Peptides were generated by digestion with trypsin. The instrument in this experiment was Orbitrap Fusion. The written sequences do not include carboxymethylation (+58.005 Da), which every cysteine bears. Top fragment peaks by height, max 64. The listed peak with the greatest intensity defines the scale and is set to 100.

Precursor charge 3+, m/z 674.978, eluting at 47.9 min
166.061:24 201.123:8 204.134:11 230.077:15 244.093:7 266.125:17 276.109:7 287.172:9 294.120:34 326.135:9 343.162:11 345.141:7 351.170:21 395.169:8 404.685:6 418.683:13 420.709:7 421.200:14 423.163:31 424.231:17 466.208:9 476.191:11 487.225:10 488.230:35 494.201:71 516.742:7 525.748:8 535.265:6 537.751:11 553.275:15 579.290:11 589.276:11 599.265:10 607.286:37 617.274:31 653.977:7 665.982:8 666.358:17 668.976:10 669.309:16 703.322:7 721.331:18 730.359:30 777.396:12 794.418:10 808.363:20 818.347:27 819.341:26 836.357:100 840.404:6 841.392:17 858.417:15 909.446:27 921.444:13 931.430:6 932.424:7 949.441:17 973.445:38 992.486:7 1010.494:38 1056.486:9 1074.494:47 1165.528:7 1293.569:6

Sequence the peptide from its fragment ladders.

Given a precursor m/z of 674.978 and a charge of 3+, the neutral mass equals 2021.912 Da.

y ladder, read from the C-terminal end, beginning with water plus a proton (19.018):
y2 204.134: +185.116 = a mass that would fit G + K
y3 351.170: +147.036 = M(+15.99)
y4 488.230: +137.060 = H
y5 617.274: +129.044 = E
y6 730.359: +113.085 = L/I
y7 858.417: +128.058 = Q
y8 973.445: +115.028 = D
y9 1074.494: +101.049 = T
Difference between MH+ and the last y ion: 948.43 = an open gap

b ladder (N-terminus first), start = proton (1.007):
b1 166.061: +165.054 = H with the terminal +27.99
b2 294.120: +128.059 = Q
b3 423.163: +129.043 = E
b4 494.201: +71.038 = A
b5 607.286: +113.085 = L/I
b6 721.331: +114.045 = N
b7 836.357: +115.026 = D
b8 949.441: +113.084 = L/I
b ion 1293.569: +344.128 = an open gap

So far the sequence reads [Formyl]-HQEALNDLTDQLEHM[Oxidation][185.116 Da], with masses in place of the unread parts. Each L may be isoleucine.

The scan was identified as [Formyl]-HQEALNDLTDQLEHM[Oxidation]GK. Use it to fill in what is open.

The gap of 185.116 is GK, calculated 185.116.
The peptide's calculated mass is 2021.911 Da.

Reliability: 90%
Fragment assignments:
- 836.357: b7
- 494.201: b4
- 1074.494: y9
- 1010.494: y9-CH4SO
- 973.445: y8
- 607.286: b5
- 488.230: y4
- 294.120: b2
- 617.274: y5
- 423.163: b3
- 730.359: y6
- 818.347: b7-H2O
- 909.446: y8-CH4SO
- 166.061: b1
- 351.170: y3
- 808.363: a7
- 721.331: b6
- 666.358: y6-CH4SO
- 949.441: b8
- 841.392: y7-NH3
- 424.231: y4-CH4SO
- 266.125: a2
- 669.309: p-NH3(3+)
- 230.077: int. ND
- 553.275: y5-CH4SO
- 858.417: y7
- 421.200: y7-NH3(2+)
- 921.444: a8
- 418.683: b7(2+)
- 537.751: y9(2+)
- 343.162: int. LND
- 476.191: b4-H2O
- 589.276: b5-H2O
- 204.134: y2
- 579.290: a5
- 599.265: y5-H2O
- 794.418: y7-CH4SO
- 668.976: p-H2O(3+)
- 487.225: y8(2+)
- 466.208: a4
- 1056.486: y9-H2O
- 287.172: y3-CH4SO
- 525.748: b9(2+)
- 395.169: a3
- 516.742: b9-H2O(2+)
- 244.093: int. DQ
- 276.109: b2-H2O
- 703.322: b6-H2O
- 932.424: b8-NH3
- 345.141: int. TDQ
- 420.709: y7-H2O(2+)
- 840.404: y7-H2O
- 1293.569: b11
- 931.430: b8-H2O